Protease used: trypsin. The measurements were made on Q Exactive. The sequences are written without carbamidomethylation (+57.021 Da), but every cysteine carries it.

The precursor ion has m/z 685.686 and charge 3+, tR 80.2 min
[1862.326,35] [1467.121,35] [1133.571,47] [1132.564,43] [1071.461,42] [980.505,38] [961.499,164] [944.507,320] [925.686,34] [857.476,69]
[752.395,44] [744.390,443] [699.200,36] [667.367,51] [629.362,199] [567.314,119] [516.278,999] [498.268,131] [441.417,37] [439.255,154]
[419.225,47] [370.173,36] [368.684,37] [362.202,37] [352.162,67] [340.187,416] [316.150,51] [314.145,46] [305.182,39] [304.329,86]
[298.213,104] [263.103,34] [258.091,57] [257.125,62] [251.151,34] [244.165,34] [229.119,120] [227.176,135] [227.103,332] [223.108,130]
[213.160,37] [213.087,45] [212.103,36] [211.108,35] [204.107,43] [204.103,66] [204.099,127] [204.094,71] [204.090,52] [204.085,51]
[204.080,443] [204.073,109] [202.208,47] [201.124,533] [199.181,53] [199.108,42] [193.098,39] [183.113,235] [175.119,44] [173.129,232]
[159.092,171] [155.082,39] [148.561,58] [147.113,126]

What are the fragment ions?
  147.113 y1
  155.082 PG internal
  199.108 PE-28 internal
  201.124 a2
  211.108 b2-18
  212.103 PGG internal
  213.160 LV internal
  227.103 PE internal
  229.119 b2
  257.125 GAQ internal
  305.182 y3
  314.145 GAQG internal
  316.150 SID internal
  340.187 PEL internal
  362.202 y4
  370.173 PGGGT internal
  419.225 y5
  439.255 VPEL internal
  498.268 y6-18
  516.278 y6
  567.314 PELVGA internal
  629.362 y7
  667.367 b6
  744.390 y8
  857.476 y9
  944.507 y10
  980.505 b10
  1132.564 y12
  1133.571 y12+i

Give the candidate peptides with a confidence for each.
EVPELVGAQGMSIDLPGGGTK
ID confidence: confident

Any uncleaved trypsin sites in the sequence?
Zero.